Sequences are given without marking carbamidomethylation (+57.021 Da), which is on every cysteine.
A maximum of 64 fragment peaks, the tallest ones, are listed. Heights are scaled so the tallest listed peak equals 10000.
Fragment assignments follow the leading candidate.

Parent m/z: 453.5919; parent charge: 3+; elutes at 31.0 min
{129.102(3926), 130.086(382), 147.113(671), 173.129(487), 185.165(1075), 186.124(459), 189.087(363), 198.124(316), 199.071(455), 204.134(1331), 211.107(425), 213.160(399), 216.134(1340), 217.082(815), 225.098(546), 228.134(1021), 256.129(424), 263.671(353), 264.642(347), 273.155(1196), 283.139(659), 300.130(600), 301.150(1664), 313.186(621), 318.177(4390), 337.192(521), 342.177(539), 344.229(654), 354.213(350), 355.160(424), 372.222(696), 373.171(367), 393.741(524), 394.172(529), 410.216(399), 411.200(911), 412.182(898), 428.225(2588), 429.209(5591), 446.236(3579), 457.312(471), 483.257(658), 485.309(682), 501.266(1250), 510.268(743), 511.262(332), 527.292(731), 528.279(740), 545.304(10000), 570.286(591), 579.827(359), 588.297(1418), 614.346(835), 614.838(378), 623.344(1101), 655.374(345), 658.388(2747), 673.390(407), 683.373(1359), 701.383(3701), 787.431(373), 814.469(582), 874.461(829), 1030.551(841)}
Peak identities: y4-H2O (429.209); y3 (318.177); y1-H2O (129.102); y3-NH3 (301.150); b7-NH3 (683.373); y2 (204.134); internal SKG (273.155); y12++ (623.344); y10 (1030.551); y5-H2O (528.279); y1 (147.113); b5-NH3 (483.257); a2 (173.129); y2-H2O (186.124); y1-NH3 (130.086); y11++ (579.827); y5-H2O++ (264.642)
Putative peptide: LSKGNISLVENGK (confidence 99%)
Chemical formula: C58H103N17O20
Monoisotopic mass: 1357.7565 Da
Precursor error: -2.0 ppm
Explained intensity: 34%
Backbone bonds with an ion: 6 of 12
Precursor neutral mass: 1357.754 Da

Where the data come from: Derived from Homo sapiens. Dissociation method: HCD.